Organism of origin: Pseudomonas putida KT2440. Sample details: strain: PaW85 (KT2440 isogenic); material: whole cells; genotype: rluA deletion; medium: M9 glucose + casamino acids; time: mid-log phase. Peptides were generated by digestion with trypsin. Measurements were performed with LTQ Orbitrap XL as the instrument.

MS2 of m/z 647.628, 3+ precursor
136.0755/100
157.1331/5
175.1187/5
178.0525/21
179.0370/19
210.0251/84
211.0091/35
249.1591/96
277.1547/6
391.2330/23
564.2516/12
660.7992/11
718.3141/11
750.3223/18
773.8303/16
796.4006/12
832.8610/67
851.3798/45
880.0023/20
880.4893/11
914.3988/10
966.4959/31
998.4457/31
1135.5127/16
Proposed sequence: LYTQDGQHFTWTC(+57.02)QR - 99%
Modified residues: carbamidomethylation on C13; Theoretical neutral mass: 1939.8635 Da; Explained intensity: 63%; Taxon: Pseudomonas putida; Measured neutral mass: 1939.862 Da; Order not fixed by the main ion series: T3-Q4, G6-Q7, T12-Q14
Fragment matches:
175.1187 → y1
564.2516 → y4
750.3223 → y5
851.3798 → y6
998.4457 → y7
1135.5127 → y8
660.7992 → y10 2+
718.3141 → y11 2+
832.8610 → y13 2+
914.3988 → y14 2+
277.1547 → b2
773.8303 → y12-NH3 2+
249.1591 → a2
136.0755 → imm Y